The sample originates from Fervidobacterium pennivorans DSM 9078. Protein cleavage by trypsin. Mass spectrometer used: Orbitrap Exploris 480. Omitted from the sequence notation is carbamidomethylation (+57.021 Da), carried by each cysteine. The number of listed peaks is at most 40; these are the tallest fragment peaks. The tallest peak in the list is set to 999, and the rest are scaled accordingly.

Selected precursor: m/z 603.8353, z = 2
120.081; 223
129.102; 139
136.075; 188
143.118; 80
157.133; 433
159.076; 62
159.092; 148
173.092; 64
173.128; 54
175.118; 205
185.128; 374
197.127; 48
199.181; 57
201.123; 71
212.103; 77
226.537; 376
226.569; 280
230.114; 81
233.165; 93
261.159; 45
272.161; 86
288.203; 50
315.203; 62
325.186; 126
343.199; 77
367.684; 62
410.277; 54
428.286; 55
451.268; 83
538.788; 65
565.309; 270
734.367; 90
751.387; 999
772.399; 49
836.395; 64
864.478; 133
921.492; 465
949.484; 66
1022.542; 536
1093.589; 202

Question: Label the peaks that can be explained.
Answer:
y1+ 175.118
y2+ 288.203
y3+ 451.268
y4+ 565.309
y5+ 751.387
y6+ 864.478
y7+ 921.492
y8+ 1022.542
y9+ 1093.589
b2+ 185.128
b4+ 343.199
y5-NH3+ 734.367
y5-NH3++ 367.684
y9-NH3++ 538.788
b4-H2O+ 325.186
a2+ 157.133
a4+ 315.203
internal-TG 159.076
internal-AT 173.092
internal-ATG-H2O 212.103
internal-ATG 230.114
internal-TGI 272.161
imm Y 136.075
imm W 159.092

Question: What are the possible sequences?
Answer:
- LATGIWNYLR (prob. 99%)

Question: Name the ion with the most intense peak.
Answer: m/z 751.387 is identified as y5+, representing the last 5 residues (WNYLR), charge 1+.

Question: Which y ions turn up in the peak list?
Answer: y1, y2, y3, y4, y5, y6, y7, y8 and y9.

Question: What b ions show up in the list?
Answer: b2 and b4.